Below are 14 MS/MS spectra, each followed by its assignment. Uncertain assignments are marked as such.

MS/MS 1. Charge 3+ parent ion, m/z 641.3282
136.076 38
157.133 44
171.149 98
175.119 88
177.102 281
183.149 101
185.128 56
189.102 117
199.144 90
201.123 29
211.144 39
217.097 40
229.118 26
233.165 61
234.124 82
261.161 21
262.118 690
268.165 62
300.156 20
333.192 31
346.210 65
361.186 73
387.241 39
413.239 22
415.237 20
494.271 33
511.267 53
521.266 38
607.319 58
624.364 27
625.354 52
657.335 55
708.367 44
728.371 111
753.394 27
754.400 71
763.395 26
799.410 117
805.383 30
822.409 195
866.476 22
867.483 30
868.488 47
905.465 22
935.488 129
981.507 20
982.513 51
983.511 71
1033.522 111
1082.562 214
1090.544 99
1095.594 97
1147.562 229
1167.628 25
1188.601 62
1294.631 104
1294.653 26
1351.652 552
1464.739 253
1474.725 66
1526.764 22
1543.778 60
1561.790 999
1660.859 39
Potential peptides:
1) (+57.02)-FGVPLGFGGPHAAYFATR: favoured, 70%
Interpreted peaks:
| m/z | ion |
|---|---|
| 1561.790 | y(15) |
| 262.118 | b(2) |
| 1351.652 | y(13) |
| 177.102 | a(1) |
| 1464.739 | y(14) |
| 1147.562 | y(11) |
| 799.410 | y(7) |
| 728.371 | y(6) |
| 1033.522 | y(9) |
| 1294.631 | y(12) |
| 183.149 | int PL-CO |
| 1090.544 | y(10) |
| 175.119 | y(1) |
| 234.124 | a(2) |
| 361.186 | b(3) |
| 268.165 | int PLG |
| 1543.778 | y(15)-H2O |
| 657.335 | y(5) |
| 1660.859 | y(16) |
| 211.144 | int PL |
| 521.266 | y(15)^3 |
| 136.076 | imm. Y |
| 494.271 | y(4) |
| 333.192 | a(3) |

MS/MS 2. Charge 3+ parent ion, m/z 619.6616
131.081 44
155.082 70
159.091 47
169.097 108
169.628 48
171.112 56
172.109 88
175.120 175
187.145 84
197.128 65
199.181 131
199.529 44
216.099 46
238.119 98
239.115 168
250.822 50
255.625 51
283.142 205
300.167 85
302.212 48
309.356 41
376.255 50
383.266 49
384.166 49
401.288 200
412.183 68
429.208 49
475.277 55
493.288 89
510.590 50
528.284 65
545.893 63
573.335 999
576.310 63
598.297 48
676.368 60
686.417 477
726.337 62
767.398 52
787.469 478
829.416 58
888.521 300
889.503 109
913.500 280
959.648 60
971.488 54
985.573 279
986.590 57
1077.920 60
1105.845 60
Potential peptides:
1) (+43.01)-KQEVESAGPTTIGDLIR: favoured, 65%
2) K(+43.01)QEVESAGPTTIGDLIR: outside chance, 25%
Interpreted peaks (best match):
| m/z | ion |
|---|---|
| 573.335 | y(5) |
| 787.469 | y(7) |
| 686.417 | y(6) |
| 888.521 | y(8) |
| 985.573 | y(9) |
| 283.142 | b(2)-NH3 |
| 401.288 | y(3) |
| 175.120 | y(1) |
| 493.288 | y(9)^2 |
| 172.109 | b(1) |
| 300.167 | b(2) |
| 155.082 | int GP |
| 412.183 | b(3)-NH3 |
| 528.284 | b(4) |
| 726.337 | b(6)-H2O |
| 171.112 | int IG |
| 429.208 | b(3) |
| 216.099 | int SAG |

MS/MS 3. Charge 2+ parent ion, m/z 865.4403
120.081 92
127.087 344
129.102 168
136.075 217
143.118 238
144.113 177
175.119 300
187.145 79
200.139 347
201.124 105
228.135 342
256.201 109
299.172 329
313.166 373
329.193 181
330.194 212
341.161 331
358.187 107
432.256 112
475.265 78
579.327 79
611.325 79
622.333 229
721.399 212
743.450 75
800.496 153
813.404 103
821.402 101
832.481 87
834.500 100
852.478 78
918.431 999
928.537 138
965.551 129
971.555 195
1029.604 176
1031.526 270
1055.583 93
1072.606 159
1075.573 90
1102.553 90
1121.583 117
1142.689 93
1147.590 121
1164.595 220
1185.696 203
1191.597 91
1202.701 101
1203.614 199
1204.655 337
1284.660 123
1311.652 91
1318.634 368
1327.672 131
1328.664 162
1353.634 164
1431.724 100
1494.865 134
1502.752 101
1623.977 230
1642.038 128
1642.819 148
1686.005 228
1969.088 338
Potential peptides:
1) (+57.02)-GLAIDTALPSGEEFPR: favoured, 70%
Interpreted peaks:
| m/z | ion |
|---|---|
| 918.431 | y(8) |
| 1318.634 | y(12) |
| 200.139 | a(2) |
| 228.135 | b(2) |
| 299.172 | b(3) |
| 175.119 | y(1) |
| 1031.526 | y(9) |
| 1164.595 | b(12)-H2O |
| 1203.614 | y(11) |
| 1502.752 | y(14) |
| 1431.724 | y(13) |
| 120.081 | imm. F |
| 1311.652 | b(13) |
| 1102.553 | y(10) |

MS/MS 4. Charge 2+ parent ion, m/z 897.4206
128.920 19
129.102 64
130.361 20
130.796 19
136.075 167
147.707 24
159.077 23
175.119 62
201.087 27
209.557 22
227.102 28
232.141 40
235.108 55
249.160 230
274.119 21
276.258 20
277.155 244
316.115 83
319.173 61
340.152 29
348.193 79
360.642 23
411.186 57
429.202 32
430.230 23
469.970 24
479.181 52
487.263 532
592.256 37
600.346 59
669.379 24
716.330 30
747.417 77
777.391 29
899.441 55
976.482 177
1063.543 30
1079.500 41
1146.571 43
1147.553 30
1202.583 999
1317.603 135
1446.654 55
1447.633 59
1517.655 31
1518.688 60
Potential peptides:
1) LYAEDPEGD(+57.02)FLPASGR: favoured, 70%
Interpreted peaks:
| m/z | ion |
|---|---|
| 1202.583 | y(11) |
| 487.263 | y(5) |
| 277.155 | b(2) |
| 249.160 | a(2) |
| 976.482 | y(9) |
| 136.075 | imm. Y |
| 1317.603 | y(12) |
| 316.115 | int AED |
| 348.193 | b(3) |
| 747.417 | y(7) |
| 175.119 | y(1) |
| 319.173 | y(3) |
| 600.346 | y(6) |
| 1446.654 | y(13) |
| 235.108 | int YA |
| 479.181 | int YAED |
| 232.141 | y(2) |
| 592.256 | b(5) |
| 716.330 | int PEGD(+57.02)FL |
| 227.102 | int PE |
| 201.087 | int AE |
| 159.077 | int AS |

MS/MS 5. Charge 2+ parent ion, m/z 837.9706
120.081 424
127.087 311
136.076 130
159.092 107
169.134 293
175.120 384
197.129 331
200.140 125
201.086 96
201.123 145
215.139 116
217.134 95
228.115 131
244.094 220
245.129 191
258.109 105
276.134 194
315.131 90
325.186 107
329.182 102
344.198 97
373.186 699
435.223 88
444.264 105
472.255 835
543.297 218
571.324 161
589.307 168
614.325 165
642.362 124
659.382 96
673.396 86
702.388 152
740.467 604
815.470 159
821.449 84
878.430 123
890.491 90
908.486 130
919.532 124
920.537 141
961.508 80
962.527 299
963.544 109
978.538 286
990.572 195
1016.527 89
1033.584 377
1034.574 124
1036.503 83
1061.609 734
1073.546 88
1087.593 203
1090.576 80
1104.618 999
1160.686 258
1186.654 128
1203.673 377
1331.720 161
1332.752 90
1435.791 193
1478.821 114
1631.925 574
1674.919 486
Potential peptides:
1) VPFQVAAFLLNEK(+43.01)R: probable, 90%
Matched intensity: 51%
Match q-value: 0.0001
Interpreted peaks:
| m/z | ion |
|---|---|
| 1104.618 | y(9) |
| 472.255 | b(4) |
| 373.186 | int PFQ |
| 120.081 | imm. F |
| 175.120 | y(1) |
| 1033.584 | y(8) |
| 1203.673 | y(10) |
| 197.129 | b(2) |
| 962.527 | y(7) |
| 169.134 | a(2) |
| 244.094 | int NE |
| 543.297 | int PFQVA |
| 1087.593 | y(9)-NH3 |
| 276.134 | int FQ |
| 245.129 | int PF |
| 589.307 | y(4) |
| 571.324 | b(5) |
| 815.470 | y(6) |
| 702.388 | y(5) |
| 1186.654 | y(10)-NH3 |
| 642.362 | b(6) |
| 1478.821 | y(12) |
| 444.264 | a(4) |
| 344.198 | b(3) |
| 217.134 | int PF-CO |

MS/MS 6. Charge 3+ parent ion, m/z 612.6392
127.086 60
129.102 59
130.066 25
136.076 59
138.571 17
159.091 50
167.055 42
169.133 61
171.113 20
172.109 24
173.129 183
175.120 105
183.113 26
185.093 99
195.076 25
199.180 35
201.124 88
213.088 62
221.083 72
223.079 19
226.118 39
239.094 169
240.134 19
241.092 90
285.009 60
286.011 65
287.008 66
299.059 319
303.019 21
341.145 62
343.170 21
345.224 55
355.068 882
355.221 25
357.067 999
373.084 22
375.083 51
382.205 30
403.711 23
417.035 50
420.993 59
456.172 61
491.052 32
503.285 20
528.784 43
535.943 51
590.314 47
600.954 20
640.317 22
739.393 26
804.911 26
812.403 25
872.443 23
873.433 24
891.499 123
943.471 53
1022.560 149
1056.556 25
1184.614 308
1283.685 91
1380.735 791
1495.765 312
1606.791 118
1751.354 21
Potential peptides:
1) DPQDPVGALAH(+57.02)AFDAVR: uncertain, 45%
2) DPQDPVGALAHAFD(+57.02)AVR: outside chance, 25%
Interpreted peaks (best match):
| m/z | ion |
|---|---|
| 1380.735 | y(13) |
| 1495.765 | y(14) |
| 1184.614 | y(11) |
| 1606.791 | y(15)-NH3 |
| 175.120 | y(1) |
| 185.093 | a(2) |
| 1283.685 | y(12) |
| 341.145 | b(3) |
| 213.088 | b(2) |
| 456.172 | b(4) |
| 345.224 | y(3) |
| 943.471 | y(8) |
| 528.784 | y(9)^2 |
| 195.076 | b(2)-H2O |
| 1056.556 | y(9) |
| 872.443 | y(7) |

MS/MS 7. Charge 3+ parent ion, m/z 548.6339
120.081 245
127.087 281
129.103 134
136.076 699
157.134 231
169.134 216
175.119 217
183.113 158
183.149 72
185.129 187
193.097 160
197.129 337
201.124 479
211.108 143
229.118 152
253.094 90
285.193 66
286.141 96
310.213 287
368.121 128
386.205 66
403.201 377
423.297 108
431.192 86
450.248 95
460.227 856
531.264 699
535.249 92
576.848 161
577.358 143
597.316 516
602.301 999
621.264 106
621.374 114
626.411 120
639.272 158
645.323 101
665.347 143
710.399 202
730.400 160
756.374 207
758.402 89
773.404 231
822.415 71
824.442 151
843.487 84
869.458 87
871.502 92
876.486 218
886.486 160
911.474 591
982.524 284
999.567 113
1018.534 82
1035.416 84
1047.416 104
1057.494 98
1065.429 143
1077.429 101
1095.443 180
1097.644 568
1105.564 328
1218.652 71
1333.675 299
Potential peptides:
1) EVGYPVIIK(+43.01)AAGGGGGR: probable, 90%
Matched intensity: 49%
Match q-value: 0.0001
Interpreted peaks:
| m/z | ion |
|---|---|
| 602.301 | y(8) |
| 460.227 | y(6) |
| 136.076 | imm. Y |
| 531.264 | y(7) |
| 201.124 | a(2) |
| 403.201 | y(5) |
| 197.129 | int PV |
| 310.213 | int PVI |
| 773.404 | y(9) |
| 175.119 | y(1) |
| 169.134 | int PV-CO |
| 756.374 | y(9)-NH3 |
| 886.486 | y(10) |
| 229.118 | b(2) |
| 211.108 | b(2)-H2O |
| 999.567 | y(11) |
| 423.297 | int PVII |
| 645.323 | b(6) |
| 286.141 | b(3) |
| 871.502 | b(8) |
| 758.402 | b(7) |
| 869.458 | y(10)-NH3 |
| 431.192 | b(4)-H2O |
| 285.193 | int IK(+43.01) |

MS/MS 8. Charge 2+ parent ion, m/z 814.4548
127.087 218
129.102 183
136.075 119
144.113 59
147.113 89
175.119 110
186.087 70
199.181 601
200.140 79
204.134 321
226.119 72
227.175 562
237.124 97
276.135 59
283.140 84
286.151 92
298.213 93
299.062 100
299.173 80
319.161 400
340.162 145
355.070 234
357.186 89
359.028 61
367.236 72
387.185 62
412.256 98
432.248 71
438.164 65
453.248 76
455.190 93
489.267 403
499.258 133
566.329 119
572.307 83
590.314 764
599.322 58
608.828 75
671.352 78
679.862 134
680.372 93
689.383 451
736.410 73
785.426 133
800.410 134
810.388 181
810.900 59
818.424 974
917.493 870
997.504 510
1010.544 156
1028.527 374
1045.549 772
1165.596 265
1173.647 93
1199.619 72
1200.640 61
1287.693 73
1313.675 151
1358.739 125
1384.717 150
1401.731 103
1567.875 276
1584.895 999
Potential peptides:
1) LLANK(+43.01)QVEVTGLDGK: probable, 90%
Matched intensity: 61%
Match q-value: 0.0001
Interpreted peaks:
| m/z | ion |
|---|---|
| 818.424 | y(8) |
| 917.493 | y(9) |
| 1045.549 | y(10) |
| 590.314 | y(6) |
| 199.181 | a(2) |
| 227.175 | b(2) |
| 689.383 | y(7) |
| 489.267 | y(5) |
| 319.161 | y(3) |
| 1028.527 | y(10)-NH3 |
| 204.134 | y(2) |
| 129.102 | y(1)-H2O |
| 1313.675 | y(12)-NH3 |
| 1384.717 | y(13)-NH3 |
| 800.410 | y(8)-H2O |
| 566.329 | b(5)-NH3 |
| 1401.731 | y(13) |
| 412.256 | b(4) |
| 298.213 | b(3) |
| 286.151 | int NK(+43.01) |
| 357.186 | int ANK(+43.01) |
| 147.113 | y(1) |
| 572.307 | y(6)-H2O |
| 299.173 | int LAN |
| 608.828 | y(11)^2 |
| 1199.619 | y(11)-NH3 |
| 432.248 | y(4) |
| 186.087 | int AN |
| 387.185 | int EVTG |

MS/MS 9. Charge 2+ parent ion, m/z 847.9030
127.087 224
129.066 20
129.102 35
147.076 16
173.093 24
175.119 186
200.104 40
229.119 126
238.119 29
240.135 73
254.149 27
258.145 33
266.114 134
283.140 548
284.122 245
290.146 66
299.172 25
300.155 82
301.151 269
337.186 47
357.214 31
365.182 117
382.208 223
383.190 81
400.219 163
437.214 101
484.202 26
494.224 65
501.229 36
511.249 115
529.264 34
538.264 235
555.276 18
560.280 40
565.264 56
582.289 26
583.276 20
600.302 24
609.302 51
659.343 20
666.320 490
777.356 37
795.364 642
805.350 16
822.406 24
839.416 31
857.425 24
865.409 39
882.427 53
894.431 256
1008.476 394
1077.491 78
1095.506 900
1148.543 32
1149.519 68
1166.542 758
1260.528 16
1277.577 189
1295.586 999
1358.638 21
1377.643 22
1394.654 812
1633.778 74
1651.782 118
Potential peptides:
1) EK(+43.01)VEASNVEGATFDR: probable, 90%
Matched intensity: 85%
Interpreted peaks:
| m/z | ion |
|---|---|
| 1295.586 | y(12) |
| 1095.506 | y(10) |
| 1394.654 | y(13) |
| 1166.542 | y(11) |
| 795.364 | y(7) |
| 283.140 | b(2)-H2O |
| 666.320 | y(6) |
| 1008.476 | y(9) |
| 301.151 | b(2) |
| 894.431 | y(8) |
| 284.122 | b(2)-NH3 |
| 538.264 | y(4) |
| 382.208 | b(3)-H2O |
| 1277.577 | y(12)-H2O |
| 175.119 | y(1) |
| 400.219 | b(3) |
| 229.119 | int VE |
| 511.249 | b(4)-H2O |
| 437.214 | y(3) |
| 300.155 | int VEA |
| 383.190 | b(3)-NH3 |
| 1077.491 | y(10)-H2O |
| 1149.519 | y(11)-NH3 |
| 290.146 | y(2) |
| 882.427 | b(8)-H2O |
| 609.302 | y(5) |
| 777.356 | y(7)-H2O |
| 529.264 | b(4) |
| 1148.543 | y(11)-H2O |
| 582.289 | b(5)-H2O |
| 600.302 | b(5) |
| 173.093 | int AT |
| 583.276 | b(5)-NH3 |
| 129.066 | int GA |

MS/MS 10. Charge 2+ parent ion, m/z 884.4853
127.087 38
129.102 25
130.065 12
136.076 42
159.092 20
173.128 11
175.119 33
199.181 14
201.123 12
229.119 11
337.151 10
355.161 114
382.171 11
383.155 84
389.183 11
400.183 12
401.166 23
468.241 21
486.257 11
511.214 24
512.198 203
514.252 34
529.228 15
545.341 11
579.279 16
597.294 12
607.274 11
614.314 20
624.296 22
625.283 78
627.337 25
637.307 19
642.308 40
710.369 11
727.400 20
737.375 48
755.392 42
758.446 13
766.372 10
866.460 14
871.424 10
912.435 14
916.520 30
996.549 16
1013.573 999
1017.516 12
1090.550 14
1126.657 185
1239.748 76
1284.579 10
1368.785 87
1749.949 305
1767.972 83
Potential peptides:
1) QN(+0.98)GVELLPGTNVTGVLR: secure, 98%
Matched intensity: 70%
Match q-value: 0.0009
Interpreted peaks:
| m/z | ion |
|---|---|
| 1013.573 | y(10) |
| 512.198 | b(5)-NH3 |
| 1126.657 | y(11) |
| 1368.785 | y(13) |
| 383.155 | b(4)-NH3 |
| 625.283 | b(6)-NH3 |
| 1239.748 | y(12) |
| 737.375 | b(7)-H2O |
| 755.392 | b(7) |
| 642.308 | b(6) |
| 175.119 | y(1) |
| 916.520 | y(9) |
| 511.214 | b(5)-H2O |
| 401.166 | int N(+0.98)GVE |
| 624.296 | b(6)-H2O |
| 727.400 | a(7) |
| 614.314 | a(6) |
| 996.549 | y(10)-NH3 |
| 529.228 | b(5) |
| 758.446 | y(7) |
| 201.123 | int VT |
| 400.183 | b(4) |
| 382.171 | b(4)-H2O |
| 545.341 | y(5) |
| 173.128 | int VT-CO |
| 229.119 | int VE |

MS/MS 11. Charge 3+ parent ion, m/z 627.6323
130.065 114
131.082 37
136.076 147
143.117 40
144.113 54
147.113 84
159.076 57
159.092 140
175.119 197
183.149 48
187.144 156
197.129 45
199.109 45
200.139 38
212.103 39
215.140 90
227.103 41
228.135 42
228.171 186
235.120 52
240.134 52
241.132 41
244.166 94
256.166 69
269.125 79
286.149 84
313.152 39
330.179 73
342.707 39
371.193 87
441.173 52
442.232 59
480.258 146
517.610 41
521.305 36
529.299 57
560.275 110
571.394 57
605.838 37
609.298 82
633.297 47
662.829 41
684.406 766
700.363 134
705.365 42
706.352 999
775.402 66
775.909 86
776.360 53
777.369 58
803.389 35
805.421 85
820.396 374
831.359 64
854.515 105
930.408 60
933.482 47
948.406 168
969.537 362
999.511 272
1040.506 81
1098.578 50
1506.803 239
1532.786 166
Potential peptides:
1) EKN(+0.98)GSSWSAINPEYAAR: favoured, 80%
Interpreted peaks:
| m/z | ion |
|---|---|
| 706.352 | y(6) |
| 820.396 | y(7) |
| 175.119 | y(1) |
| 948.406 | b(9) |
| 136.076 | imm. Y |
| 480.258 | y(4) |
| 159.092 | imm. W |
| 609.298 | y(5) |
| 240.134 | b(2)-H2O |
| 933.482 | y(8) |

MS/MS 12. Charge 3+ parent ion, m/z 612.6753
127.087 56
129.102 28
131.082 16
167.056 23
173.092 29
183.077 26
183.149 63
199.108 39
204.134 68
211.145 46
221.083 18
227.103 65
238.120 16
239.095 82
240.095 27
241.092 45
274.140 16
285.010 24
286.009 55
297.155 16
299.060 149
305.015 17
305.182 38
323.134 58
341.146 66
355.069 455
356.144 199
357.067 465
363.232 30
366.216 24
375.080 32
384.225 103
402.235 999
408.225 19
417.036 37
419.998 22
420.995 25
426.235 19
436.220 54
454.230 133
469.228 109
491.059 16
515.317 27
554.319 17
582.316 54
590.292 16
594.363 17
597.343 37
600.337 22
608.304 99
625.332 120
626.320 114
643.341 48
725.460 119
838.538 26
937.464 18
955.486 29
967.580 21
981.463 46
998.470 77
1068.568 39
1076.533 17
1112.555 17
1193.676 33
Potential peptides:
1) EAGTLK(+43.01)PEELLPIPTGK: probable, 90%
Matched intensity: 57%
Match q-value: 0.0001
Interpreted peaks:
| m/z | ion |
|---|---|
| 402.235 | y(4) |
| 356.144 | int PEE |
| 454.230 | b(5)-H2O |
| 625.332 | b(6)-H2O |
| 725.460 | y(7) |
| 626.320 | b(6)-NH3 |
| 469.228 | int PEEL |
| 384.225 | y(4)-H2O |
| 998.470 | b(9) |
| 204.134 | y(2) |
| 341.146 | b(4)-H2O |
| 227.103 | int PE |
| 183.149 | int LP-CO |
| 582.316 | int PEELL |
| 643.341 | b(6) |
| 211.145 | int LP |
| 199.108 | int PT |
| 305.182 | y(3) |
| 597.343 | y(11)^2 |
| 1193.676 | y(11) |
| 363.232 | y(7)^2 |
| 173.092 | a(2) |
| 129.102 | y(1)-H2O |
| 240.095 | b(3)-H2O |
| 515.317 | y(5) |
| 183.077 | b(2)-H2O |
| 838.538 | y(8) |
| 967.580 | y(9) |
| 594.363 | y(6)-H2O |

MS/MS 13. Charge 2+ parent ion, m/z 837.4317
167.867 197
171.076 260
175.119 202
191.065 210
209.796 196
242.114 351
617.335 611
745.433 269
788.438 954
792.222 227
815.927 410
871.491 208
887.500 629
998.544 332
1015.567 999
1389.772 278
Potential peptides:
1) TSAADNVQVK(+43.01)NGGTIR: uncertain, 40%
Interpreted peaks:
| m/z | ion |
|---|---|
| 1015.567 | y(9) |
| 788.438 | y(7) |
| 887.500 | y(8) |
| 617.335 | y(6) |
| 242.114 | b(3)-H2O |
| 998.544 | y(9)-NH3 |
| 171.076 | b(2)-H2O |
| 175.119 | y(1) |

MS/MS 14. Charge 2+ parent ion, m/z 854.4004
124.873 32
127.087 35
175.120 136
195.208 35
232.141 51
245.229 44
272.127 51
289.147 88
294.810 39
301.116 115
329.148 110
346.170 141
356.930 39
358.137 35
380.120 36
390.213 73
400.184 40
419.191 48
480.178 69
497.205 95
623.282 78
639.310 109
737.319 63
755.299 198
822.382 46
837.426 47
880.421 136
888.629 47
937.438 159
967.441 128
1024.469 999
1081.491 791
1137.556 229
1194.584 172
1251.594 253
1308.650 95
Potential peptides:
1) VGDQNLGSSLNFED(+57.02)R: uncertain, 40%
2) VGDQNLGSSLNFE(+57.02)DR: outside chance, 25%
Interpreted peaks (best match):
| m/z | ion |
|---|---|
| 1024.469 | y(8) |
| 1081.491 | y(9) |
| 1194.584 | y(10) |
| 937.438 | y(7) |
| 175.120 | y(1) |
| 301.116 | int GDQ |
| 497.205 | b(5)-NH3 |
| 623.282 | y(4) |
| 737.319 | y(5) |
| 272.127 | b(3) |
| 400.184 | b(4) |
| 358.137 | int DQN |

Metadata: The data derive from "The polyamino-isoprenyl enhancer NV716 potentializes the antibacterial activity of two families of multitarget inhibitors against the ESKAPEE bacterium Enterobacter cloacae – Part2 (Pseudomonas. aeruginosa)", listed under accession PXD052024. Sample: Pseudomonas aeruginosa BWHPSA046. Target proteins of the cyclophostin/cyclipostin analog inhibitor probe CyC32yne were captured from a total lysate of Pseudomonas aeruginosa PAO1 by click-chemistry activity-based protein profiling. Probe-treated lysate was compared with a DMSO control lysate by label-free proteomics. Protease: trypsin. Spectrometer: Q Exactive Plus. Processing: isotope clusters collapsed and converted to charge 1; other peaks left as measured.